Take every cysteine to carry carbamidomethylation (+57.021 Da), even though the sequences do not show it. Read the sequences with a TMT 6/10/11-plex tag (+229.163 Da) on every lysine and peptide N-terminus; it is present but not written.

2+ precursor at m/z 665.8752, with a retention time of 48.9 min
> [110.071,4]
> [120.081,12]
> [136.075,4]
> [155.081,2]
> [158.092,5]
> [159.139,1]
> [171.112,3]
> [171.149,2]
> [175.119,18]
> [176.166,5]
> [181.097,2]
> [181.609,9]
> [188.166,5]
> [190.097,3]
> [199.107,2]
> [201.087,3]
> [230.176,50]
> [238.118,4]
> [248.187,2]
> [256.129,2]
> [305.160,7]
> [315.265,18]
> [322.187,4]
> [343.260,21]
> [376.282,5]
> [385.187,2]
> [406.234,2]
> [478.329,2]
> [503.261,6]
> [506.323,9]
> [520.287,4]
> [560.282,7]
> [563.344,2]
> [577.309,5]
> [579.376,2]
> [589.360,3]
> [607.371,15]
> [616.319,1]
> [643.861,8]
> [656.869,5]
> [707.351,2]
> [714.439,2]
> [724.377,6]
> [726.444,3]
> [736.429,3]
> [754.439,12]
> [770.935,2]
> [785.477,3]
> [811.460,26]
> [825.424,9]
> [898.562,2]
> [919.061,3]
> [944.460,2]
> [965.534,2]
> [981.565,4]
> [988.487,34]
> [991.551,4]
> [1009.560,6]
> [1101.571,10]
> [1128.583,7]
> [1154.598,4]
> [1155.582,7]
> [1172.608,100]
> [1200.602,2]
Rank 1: IYTFGPTFR
Certainty: 0.99
Chemical formula: C62[13C]4H96N13[15N]O15; Calculated monoisotopic mass: 1329.7284 Da; Precursor mass error: +5.6 ppm; Bond coverage: 7 of 8; Source protein: Asparagine--tRNA ligase (asnS, P58694); Protein's organism: Escherichia coli; Order not shown by the fragments: P6-T7
What each peak is:
> [110.071,4] (n/a)
> [120.081,12] (Imm-F)
> [136.075,4] (Imm-Y)
> [155.081,2] (int. GP)
> [158.092,5] (y1-NH3)
> [159.139,1] (n/a)
> [171.112,3] (int. PT-CO)
> [171.149,2] (n/a)
> [175.119,18] (y1)
> [176.166,5] (n/a)
> [181.097,2] (int. PT-H2O)
> [181.609,9] (n/a)
> [188.166,5] (n/a)
> [190.097,3] (n/a)
> [199.107,2] (int. PT)
> [201.087,3] (n/a)
> [230.176,50] (n/a)
> [238.118,4] (int. GPT-H2O)
> [248.187,2] (n/a)
> [256.129,2] (int. GPT)
> [305.160,7] (y2-NH3)
> [315.265,18] (n/a)
> [322.187,4] (y2)
> [343.260,21] (n/a)
> [376.282,5] (n/a)
> [385.187,2] (n/a)
> [406.234,2] (n/a)
> [478.329,2] (n/a)
> [503.261,6] (y4-NH3)
> [506.323,9] (n/a)
> [520.287,4] (y4)
> [560.282,7] (y5-NH3)
> [563.344,2] (n/a)
> [577.309,5] (y5)
> [579.376,2] (n/a)
> [589.360,3] (b3-H2O)
> [607.371,15] (b3)
> [616.319,1] (n/a)
> [643.861,8] (n/a)
> [656.869,5] (prec-H2O++)
> [707.351,2] (y6-NH3)
> [714.439,2] (n/a)
> [724.377,6] (y6)
> [726.444,3] (n/a)
> [736.429,3] (b4-H2O)
> [754.439,12] (b4)
> [770.935,2] (n/a)
> [785.477,3] (n/a)
> [811.460,26] (b5)
> [825.424,9] (y7)
> [898.562,2] (n/a)
> [919.061,3] (n/a)
> [944.460,2] (n/a)
> [965.534,2] (n/a)
> [981.565,4] (a7)
> [988.487,34] (y8)
> [991.551,4] (b7-H2O)
> [1009.560,6] (b7)
> [1101.571,10] (n/a)
> [1128.583,7] (n/a)
> [1154.598,4] (n/a)
> [1155.582,7] (n/a)
> [1172.608,100] (n/a)
> [1200.602,2] (n/a)

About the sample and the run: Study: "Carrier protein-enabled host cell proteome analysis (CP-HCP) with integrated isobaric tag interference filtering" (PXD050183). The sample comes from Escherichia coli. The sample: strain: DH5-alpha; material: cell lysate digest; medium: LB broth. Protein digestion was performed with trypsin. Peptides were fragmented with HCD and the spectra were recorded on Orbitrap Fusion.